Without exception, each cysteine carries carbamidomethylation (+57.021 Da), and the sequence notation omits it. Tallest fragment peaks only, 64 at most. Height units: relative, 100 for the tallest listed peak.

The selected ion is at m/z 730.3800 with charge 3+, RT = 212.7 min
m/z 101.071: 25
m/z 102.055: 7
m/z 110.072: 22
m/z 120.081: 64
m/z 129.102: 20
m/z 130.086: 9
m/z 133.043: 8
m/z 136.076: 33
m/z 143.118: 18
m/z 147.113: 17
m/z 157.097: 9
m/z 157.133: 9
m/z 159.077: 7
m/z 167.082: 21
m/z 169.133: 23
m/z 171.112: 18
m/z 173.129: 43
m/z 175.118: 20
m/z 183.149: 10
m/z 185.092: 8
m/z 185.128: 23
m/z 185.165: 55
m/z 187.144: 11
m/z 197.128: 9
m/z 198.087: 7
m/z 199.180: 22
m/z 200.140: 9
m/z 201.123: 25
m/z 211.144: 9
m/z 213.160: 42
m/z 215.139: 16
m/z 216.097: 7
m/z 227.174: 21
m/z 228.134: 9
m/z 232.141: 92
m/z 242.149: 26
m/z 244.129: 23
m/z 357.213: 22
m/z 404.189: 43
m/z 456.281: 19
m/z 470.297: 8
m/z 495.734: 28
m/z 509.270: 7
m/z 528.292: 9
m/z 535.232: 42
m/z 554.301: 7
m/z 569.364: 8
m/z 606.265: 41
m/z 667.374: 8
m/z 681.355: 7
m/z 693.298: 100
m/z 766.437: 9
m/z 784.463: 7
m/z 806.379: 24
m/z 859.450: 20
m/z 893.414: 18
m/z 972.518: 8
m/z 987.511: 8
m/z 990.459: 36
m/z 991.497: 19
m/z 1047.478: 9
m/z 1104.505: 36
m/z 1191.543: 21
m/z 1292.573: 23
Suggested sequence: LVSGVLGSALTSGGPSLSAMGN[Deamidated]GR
Confidence in the match: very high
Chemical formula: C91H157N27O33S | Matched intensity: 70% | Bonds covered: 18 of 23 | Organism: Homo sapiens | Stretches of unproven order: L1-V2, S3-G4, G7-A9, G21-N22
Peak labels: GV-CO internal at 129.102, LG-CO internal at 143.118, GV internal at 157.097, AL-CO internal at 157.133, SA internal at 159.077, PS-H2O internal at 167.082, LG internal at 171.112, SL-CO internal at 173.129, y1+ at 175.118, PS internal at 185.092, AL internal at 185.128, a2+ at 185.165, LT-CO internal at 187.144, LT-H2O internal at 197.128, GSA-H2O internal at 198.087, SL internal at 201.123, b2+ at 213.160, LT internal at 215.139, GSA internal at 216.097, y2+ at 232.141, VSG internal at 244.129, b4+ at 357.213, y4+ at 404.189, b5+ at 456.281, y10++ at 495.734, y5+ at 535.232, b6+ at 569.364, y6+ at 606.265, y7+ at 693.298, b9-H2O+ at 766.437, b9+ at 784.463, y8+ at 806.379, y9+ at 893.414, y10+ at 990.459, y11+ at 1047.478, y12+ at 1104.505, y13+ at 1191.543, y14+ at 1292.573

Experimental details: Species of origin: Homo sapiens. Sample conditions: material: formalin-fixed paraffin-embedded tumor tissue; clinical group: diffuse large B-cell lymphoma; mixed: patient tumor and super-SILAC cell line standard; extract: tryptic peptides, strong anion exchange fractionation. Enzymatic digestion was performed using trypsin. Fragmentation technique: HCD.